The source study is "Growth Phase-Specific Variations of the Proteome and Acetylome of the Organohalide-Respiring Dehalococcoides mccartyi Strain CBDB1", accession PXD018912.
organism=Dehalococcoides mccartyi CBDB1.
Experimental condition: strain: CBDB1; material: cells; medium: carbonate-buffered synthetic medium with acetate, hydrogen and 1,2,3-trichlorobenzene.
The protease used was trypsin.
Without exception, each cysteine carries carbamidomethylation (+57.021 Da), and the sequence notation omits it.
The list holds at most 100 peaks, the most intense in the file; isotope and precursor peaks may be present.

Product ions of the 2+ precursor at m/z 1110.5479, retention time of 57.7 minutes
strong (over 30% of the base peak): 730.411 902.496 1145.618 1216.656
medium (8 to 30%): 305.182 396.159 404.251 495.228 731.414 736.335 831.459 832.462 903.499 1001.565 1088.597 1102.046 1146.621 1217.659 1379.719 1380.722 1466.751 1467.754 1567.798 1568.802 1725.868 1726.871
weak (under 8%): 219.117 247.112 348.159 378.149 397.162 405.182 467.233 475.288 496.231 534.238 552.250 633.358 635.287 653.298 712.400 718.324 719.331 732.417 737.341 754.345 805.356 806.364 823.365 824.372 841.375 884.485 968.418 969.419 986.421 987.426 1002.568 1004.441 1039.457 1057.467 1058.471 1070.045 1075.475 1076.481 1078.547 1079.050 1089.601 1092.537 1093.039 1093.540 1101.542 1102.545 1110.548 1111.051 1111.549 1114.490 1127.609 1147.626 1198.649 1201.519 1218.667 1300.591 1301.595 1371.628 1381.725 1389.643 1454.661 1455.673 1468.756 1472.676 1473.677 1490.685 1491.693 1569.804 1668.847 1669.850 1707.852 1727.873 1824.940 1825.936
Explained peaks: 305.182 y3 +GTK | 404.251 y4 +V | 475.288 y5 +A | 633.358 y7 +GT | 730.411 y8 +P | 831.459 y9 +T | 902.496 y10 +A | 1001.565 y11 +V | 1088.597 y12 +S | 1145.618 y13 +G | 1216.656 y14 +A | 1379.719 y15 +Y | 1466.751 y16 +S | 1567.798 y17 +T | 1668.847 y18 +T | 1725.868 y19 +G | 1824.940 y20 +V | 396.159 b3 +FTM(ox) | 495.228 b4 +V | 552.250 b5 +G | 653.298 b6 +T | 754.345 b7 +T | 841.375 b8 +S | 1004.441 b9 +Y | 1075.475 b10 +A | 1389.643 b14 | 1490.685 b15 +T | 712.400 y8-H2O | 884.485 y10-H2O | 1127.609 y13-H2O | 1198.649 y14-H2O | 1707.852 y19-H2O | 378.149 b3-H2O | 534.238 b5-H2O | 635.287 b6-H2O | 736.335 b7-H2O | 823.365 b8-H2O | 986.421 b9-H2O | 1057.467 b10-H2O | 1114.490 b11-H2O | 1201.519 b12-H2O | 1300.591 b13-H2O | 1371.628 b14-H2O | 1472.676 b15-H2O | 467.233 a4 | 1078.547 p-CH4SO 2+ | 1101.542 p-H2O 2+ | 1110.548 p 2+ | 219.117 int M(ox)V-CO | 247.112 int M(ox)V | 348.159 int TM(ox)V | 405.182 int TM(ox)VG | 397.162 b3 13C | 496.231 b4 13C | 731.414 y8 13C | 732.417 y8 13C2 | 737.341 b7-H2O 13C | 824.372 b8-H2O 13C | 832.462 y9 13C | 903.499 y10 13C | 987.426 b9-H2O 13C | 1002.568 y11 13C | 1058.471 b10-H2O 13C | 1076.481 b10 13C | 1079.050 p-CH4SO 2+ 13C | 1089.601 y12 13C | 1102.046 p-H2O 2+ 13C | 1102.545 p-H2O 2+ 13C2 | 1111.051 p 2+ 13C | 1111.549 p 2+ 13C2 | 1146.621 y13 13C | 1147.626 y13 13C2 | 1217.659 y14 13C | 1218.667 y14 13C2 | 1301.595 b13-H2O 13C | 1380.722 y15 13C | 1381.725 y15 13C2 | 1467.754 y16 13C | 1468.756 y16 13C2 | 1473.677 b15-H2O 13C | 1491.693 b15 13C | 1568.802 y17 13C | 1569.804 y17 13C2 | 1669.850 y18 13C | 1726.871 y19 13C | 1727.873 y19 13C2 | 1825.936 y20 13C
Call: FTM(ox)VGTTSYAGSVATPGTAVGTK
Estimated probability: 99%
Chemical formula: C96H154N24O34S; Mass error: +1.5 ppm; Explained intensity: 94%; Bonds covered: 17 of 22; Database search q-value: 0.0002; Protein: Conserved domain protein (cbdbA1368, A0A916NZY3); Organism: Dehalococcoides mccartyi; Observed mass: 2219.081 Da